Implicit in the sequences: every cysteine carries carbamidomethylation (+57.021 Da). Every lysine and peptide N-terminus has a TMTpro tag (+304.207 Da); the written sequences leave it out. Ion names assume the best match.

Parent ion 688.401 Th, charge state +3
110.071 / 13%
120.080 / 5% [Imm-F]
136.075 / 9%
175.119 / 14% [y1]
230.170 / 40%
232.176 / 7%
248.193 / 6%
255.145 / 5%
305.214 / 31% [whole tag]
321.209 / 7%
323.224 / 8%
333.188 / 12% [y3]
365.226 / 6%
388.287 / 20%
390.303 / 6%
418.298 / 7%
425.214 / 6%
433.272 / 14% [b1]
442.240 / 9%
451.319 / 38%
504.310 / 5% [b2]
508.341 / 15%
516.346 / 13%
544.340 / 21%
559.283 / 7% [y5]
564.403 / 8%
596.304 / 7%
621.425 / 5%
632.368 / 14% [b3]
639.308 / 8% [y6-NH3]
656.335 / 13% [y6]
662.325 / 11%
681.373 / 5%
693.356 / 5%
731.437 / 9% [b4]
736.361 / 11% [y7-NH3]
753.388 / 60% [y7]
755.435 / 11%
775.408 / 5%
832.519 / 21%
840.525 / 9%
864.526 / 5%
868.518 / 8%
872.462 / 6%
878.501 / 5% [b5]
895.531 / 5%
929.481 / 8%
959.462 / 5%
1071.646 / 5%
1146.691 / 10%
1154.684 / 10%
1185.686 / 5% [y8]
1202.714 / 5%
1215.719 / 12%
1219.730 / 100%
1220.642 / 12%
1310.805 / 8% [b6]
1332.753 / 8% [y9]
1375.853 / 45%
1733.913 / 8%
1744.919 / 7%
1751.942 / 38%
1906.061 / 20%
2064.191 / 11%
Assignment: QAQVFKPPPEGTR
Certainty: very strong, 99%
Modifications: only the fixed ones | Molecular formula: C81[13C]14H153N21[15N]4O25 | Explained intensity: 26% | Source protein: DEAH (Asp-Glu-Ala-His) box polypeptide 37 (Dhx37, Q6NZL1) | Position in protein: 595-607 | Taxon: Mus musculus | Neutral mass: 2062.181 Da | Stretches of unproven order: P9-E10, G11-T12

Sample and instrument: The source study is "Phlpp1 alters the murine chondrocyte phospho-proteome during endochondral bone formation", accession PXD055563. Sample: Mus musculus. Experimental condition: material: chondrocytes; extract: total protein (unenriched); fraction: 10. The enzyme used for digestion was trypsin. The experiment used Orbitrap Fusion Lumos as its mass spectrometer.